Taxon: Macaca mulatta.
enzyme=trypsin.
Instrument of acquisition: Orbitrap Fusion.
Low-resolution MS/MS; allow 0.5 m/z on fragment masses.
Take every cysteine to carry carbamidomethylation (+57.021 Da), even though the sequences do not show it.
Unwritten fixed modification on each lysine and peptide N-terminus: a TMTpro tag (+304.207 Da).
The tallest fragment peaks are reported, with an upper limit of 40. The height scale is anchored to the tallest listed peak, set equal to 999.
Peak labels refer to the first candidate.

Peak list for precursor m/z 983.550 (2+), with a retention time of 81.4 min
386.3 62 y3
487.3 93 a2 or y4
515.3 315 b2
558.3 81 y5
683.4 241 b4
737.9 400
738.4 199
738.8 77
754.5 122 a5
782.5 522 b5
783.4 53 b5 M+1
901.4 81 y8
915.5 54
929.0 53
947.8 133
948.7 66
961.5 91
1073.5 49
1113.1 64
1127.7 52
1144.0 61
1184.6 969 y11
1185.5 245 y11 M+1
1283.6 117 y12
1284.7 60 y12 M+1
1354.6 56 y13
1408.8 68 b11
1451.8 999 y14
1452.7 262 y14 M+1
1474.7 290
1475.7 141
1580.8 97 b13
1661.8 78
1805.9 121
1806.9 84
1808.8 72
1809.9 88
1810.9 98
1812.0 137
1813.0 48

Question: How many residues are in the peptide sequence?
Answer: 16 residues long.

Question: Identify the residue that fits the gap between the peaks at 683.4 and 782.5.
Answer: A difference of 99.1 is observed; it matches valine (V), residue mass 99.1.

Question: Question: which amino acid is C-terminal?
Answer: R = arginine.

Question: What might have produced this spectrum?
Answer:
  PLPAVPGELTEATPNR 99%

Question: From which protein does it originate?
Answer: Alpha-N-acetylglucosaminidase (NAGLU, A0A5F8AMJ9), residues 113 to 128.

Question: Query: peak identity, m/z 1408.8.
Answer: m/z 1408.8 represents b11, namely the first 11 residues (PLPAVPGELTE), charge 1+.